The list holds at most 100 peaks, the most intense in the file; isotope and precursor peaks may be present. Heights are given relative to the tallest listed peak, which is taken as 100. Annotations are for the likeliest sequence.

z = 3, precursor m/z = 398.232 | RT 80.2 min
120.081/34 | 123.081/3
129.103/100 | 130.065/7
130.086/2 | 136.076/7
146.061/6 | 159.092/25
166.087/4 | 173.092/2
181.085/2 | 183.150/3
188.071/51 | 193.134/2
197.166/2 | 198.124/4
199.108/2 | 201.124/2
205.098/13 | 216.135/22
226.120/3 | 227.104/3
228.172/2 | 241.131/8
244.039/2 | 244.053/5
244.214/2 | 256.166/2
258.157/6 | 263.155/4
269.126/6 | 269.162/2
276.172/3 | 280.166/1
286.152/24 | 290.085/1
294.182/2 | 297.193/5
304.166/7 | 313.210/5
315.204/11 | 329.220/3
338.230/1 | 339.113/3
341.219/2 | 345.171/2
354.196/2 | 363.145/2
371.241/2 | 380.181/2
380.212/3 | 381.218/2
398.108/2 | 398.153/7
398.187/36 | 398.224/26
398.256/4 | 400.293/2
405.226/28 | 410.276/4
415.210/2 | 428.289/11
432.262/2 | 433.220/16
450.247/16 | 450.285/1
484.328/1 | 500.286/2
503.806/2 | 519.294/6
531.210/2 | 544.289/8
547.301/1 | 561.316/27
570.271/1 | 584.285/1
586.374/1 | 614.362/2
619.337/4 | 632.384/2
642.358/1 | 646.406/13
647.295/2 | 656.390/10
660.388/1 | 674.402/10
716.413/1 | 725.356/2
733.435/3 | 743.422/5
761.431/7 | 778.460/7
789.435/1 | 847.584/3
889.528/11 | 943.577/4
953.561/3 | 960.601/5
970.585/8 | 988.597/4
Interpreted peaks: y1 (205.098); y2 (304.166); y3 (432.262); y4 (519.294); y5 (632.384); b2 (286.152); b3 (433.220); b4 (561.316); b5 (674.402); b6 (761.431); b7 (889.528); b8 (988.597); y5-H2O (614.362); b2-NH3 (269.126); b3-H2O (415.210); b4-NH3 (544.289); b5-H2O (656.390); b6-H2O (743.422); b8-H2O (970.585); a2 (258.157); a3 (405.226); a5 (646.406); a6 (733.435); a8 (960.601); internal SKV-H2O (297.193); internal SKV (315.204); internal KLS (329.220); internal LSKV (428.289); Imm-F (120.081); Imm-W (159.092)
Candidate: REFKLSKVW
Chance of being right: 99%
PTMs: none; Monoisotopic mass: 1191.6764 Da; Intensity explained: 43%; From protein: Transferrin receptor protein 1 (TFRC, P02786); Species: Homo sapiens; Residues the ladder does not order: R1-E2

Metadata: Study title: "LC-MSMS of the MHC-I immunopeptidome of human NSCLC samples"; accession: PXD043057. The sample under study is from Homo sapiens. Proteogenomic study of the MHC class I immunopeptidome of primary non-small cell lung cancer tumors, using sample-specific RNA-seq databases to identify MHC I-associated peptides and classify them as mutated or unmutated tumor antigens. All runs are tumor samples from individual patients, some injected twice, with no treatment or control groups. Sample conditions: material: lung tumor tissue; clinical group: non-small cell lung carcinoma; extract: MHC class I immunoprecipitation (W6/32), eluted peptides. No protease step here; the peptides were measured undigested. Measured on orbitrap.